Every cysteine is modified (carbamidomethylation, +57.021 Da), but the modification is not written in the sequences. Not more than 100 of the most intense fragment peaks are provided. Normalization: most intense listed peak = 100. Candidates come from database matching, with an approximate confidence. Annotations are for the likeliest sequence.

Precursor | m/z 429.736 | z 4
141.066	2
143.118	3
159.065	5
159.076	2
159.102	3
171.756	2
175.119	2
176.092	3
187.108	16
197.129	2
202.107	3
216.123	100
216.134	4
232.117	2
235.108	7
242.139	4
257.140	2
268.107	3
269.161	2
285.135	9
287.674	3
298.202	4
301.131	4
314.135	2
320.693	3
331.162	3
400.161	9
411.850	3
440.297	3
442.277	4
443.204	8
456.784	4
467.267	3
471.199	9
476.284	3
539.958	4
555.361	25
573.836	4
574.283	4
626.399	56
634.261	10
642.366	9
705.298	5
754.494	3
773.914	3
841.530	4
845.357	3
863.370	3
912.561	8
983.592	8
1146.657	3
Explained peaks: {"187.108": "y2 +PA", "442.277": "y4 +RV", "555.361": "y5 +L", "626.399": "y6 +A", "754.494": "y7 +K", "841.530": "y8 +S", "912.561": "y9 +A", "456.784": "y9(2+)", "983.592": "y10 +A", "1146.657": "y11 +Y", "573.836": "y11(2+)", "642.366": "y12(2+) +H", "143.118": "a2", "400.161": "DFH internal", "440.297": "ALRV internal", "443.204": "HYAA internal", "471.199": "ADFH internal"}
Rank 1: VADFHYAASKALRVPA
Confidence in the match: very strong
Not ruled out: none close
Mods: none
Explained intensity: 45%
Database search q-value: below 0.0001
Protein: Ectopic P granules protein 5 homolog (Epg5, Q80TA9)
Residues: 1352-1367

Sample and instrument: The analysis was done without digesting the sample with a protease. Instrument for these spectra: Q Exactive.